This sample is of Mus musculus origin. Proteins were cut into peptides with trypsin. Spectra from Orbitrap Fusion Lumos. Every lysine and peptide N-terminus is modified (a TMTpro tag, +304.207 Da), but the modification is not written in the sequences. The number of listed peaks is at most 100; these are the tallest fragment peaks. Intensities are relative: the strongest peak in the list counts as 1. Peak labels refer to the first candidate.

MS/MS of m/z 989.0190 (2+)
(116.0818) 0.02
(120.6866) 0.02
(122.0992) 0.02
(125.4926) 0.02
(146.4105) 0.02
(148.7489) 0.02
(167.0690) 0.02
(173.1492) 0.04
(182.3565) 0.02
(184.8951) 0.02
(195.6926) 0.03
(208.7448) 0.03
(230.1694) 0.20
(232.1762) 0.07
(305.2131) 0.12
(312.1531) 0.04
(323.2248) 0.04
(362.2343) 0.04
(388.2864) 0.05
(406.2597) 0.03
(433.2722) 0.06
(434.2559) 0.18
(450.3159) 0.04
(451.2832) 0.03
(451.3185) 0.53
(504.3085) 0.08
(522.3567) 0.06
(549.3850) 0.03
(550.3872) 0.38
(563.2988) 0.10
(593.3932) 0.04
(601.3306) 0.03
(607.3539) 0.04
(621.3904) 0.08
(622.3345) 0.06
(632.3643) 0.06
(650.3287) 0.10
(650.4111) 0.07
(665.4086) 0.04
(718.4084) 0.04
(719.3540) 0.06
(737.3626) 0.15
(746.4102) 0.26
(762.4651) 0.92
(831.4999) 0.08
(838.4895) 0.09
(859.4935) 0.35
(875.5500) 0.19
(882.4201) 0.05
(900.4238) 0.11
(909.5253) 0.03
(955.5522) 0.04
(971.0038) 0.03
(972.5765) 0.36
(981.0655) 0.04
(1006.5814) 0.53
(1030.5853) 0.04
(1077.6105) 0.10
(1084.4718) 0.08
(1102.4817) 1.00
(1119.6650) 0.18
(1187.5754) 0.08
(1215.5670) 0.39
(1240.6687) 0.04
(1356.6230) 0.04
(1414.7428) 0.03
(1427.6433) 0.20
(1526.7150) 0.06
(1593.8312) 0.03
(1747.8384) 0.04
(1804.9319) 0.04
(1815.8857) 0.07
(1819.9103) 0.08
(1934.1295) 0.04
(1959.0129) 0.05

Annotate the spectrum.
451.3185 [y1] | 550.3872 [y2] | 665.4086 [y3] | 762.4651 [y4] | 875.5500 [y5] | 1077.6105 [y7] | 1240.6687 [y8] | 1414.7428 [y10] | 434.2559 [b1] | 563.2988 [b2] | 650.3287 [b3] | 737.3626 [b4] | 900.4238 [b5] | 1102.4817 [b7] | 1215.5670 [b8] | 1427.6433 [b10] | 1526.7150 [b11] | 719.3540 [b4-H2O] | 882.4201 [b5-H2O] | 1084.4718 [b7-H2O] | 406.2597 [a1] | 622.3345 [a3] | 1187.5754 [a8] | 312.1531 [internal PDV] | 305.2131 [cleaved tag]

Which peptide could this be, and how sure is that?
EESSYSDIPDVK
How sure: 0.99

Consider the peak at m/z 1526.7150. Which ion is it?
m/z: 1526.7150 | Ion: b11 | Description: the first 11 residues (EESSYSDIPDV), charge 1+

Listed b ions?
b1, b2, b3, b4, b5, b7, b8, b10 and b11.

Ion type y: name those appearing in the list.
y1, y2, y3, y4, y5, y7, y8 and y10.